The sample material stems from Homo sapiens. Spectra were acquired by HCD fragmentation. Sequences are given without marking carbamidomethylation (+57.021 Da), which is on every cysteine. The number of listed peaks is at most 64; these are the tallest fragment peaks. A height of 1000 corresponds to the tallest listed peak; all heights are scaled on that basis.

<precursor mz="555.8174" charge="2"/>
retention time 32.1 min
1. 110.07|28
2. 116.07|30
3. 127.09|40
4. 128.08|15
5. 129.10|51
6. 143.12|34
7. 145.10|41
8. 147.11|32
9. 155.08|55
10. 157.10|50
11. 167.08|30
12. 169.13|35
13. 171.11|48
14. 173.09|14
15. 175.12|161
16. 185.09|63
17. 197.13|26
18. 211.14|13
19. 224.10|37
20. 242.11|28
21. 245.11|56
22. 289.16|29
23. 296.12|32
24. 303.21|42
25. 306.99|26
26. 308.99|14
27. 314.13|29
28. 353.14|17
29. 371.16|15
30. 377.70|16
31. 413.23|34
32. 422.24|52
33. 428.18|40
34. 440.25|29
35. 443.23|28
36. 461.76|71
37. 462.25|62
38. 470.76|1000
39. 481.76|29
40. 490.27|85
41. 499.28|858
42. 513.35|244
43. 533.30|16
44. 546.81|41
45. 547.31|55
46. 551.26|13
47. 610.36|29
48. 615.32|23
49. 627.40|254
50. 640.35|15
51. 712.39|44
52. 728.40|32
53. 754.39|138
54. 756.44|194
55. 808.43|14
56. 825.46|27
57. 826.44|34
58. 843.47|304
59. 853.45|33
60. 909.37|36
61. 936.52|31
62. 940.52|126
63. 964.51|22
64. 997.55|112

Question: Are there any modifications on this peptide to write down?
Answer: No.

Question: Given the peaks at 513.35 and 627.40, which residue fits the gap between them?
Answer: Subtraction gives 114.05, which matches the residue mass of asparagine (N) (114.04).

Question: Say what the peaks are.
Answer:
  175.12 y1 +R
  303.21 y2 +K
  513.35 y4 +PL
  627.40 y5 +N
  756.44 y6 +E
  843.47 y7 +S
  422.24 y7²⁺
  940.52 y8 +P
  470.76 y8²⁺
  997.55 y9 +G
  499.28 y9²⁺
  171.11 b2 +LG
  936.52 b9
  610.36 y5-NH3
  825.46 y7-H2O
  826.44 y7-NH3
  413.23 y7-H2O²⁺
  461.76 y8-H2O²⁺
  462.25 y8-NH3²⁺
  490.27 y9-H2O²⁺
  143.12 a2
  546.81 prec-H2O²⁺
  547.31 prec-NH3²⁺
  127.09 internal-GP-CO
  155.08 internal-GP
  157.10 internal-PS-CO
  167.08 internal-PS-H2O
  185.09 internal-PS
  211.14 internal-PL
  224.10 internal-GPS-H2O
  242.11 internal-GPS
  296.12 internal-PSE-H2O
  314.13 internal-PSE
  371.16 internal-GPSE
  428.18 internal-PSEN

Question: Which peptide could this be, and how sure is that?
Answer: LGPSENPLKR (prob. 99%)

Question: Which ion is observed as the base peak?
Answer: Ion: y8²⁺. m/z: 470.76. Corresponds to the last 8 residues (PSENPLKR), charge 2+.